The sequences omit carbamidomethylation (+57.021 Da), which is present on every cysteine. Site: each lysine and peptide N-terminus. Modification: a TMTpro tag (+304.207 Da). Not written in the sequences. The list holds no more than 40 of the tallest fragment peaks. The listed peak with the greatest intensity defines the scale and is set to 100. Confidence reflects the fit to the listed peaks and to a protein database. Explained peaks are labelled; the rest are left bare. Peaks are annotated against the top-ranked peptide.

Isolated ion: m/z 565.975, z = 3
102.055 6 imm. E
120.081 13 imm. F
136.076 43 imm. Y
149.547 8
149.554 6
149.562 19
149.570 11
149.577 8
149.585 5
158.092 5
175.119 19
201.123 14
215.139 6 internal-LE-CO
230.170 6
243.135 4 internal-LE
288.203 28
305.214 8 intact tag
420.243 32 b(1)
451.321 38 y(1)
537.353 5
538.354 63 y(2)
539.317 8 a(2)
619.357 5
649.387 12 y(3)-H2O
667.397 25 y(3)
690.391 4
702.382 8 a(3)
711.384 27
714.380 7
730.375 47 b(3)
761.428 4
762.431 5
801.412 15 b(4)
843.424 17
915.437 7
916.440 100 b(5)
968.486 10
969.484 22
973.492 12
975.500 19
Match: DFYADLESK 0.99
Mods: only the fixed ones | Chemical formula: C65[13C]14H120N12[15N]4O24 | Calculated monoisotopic mass: 1694.9012 Da | Cleavages seen: 7 of 8 | Protein: Tyrosine-protein phosphatase non-receptor type 23 (Ptpn23, Q6PB44) | Precursor neutral mass: 1694.903 Da | Residues whose order the peaks leave open: F2-Y3

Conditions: Derived from Mus musculus. Protein cleavage by trypsin. Instrument used: Orbitrap Fusion. Fragmentation used: HCD.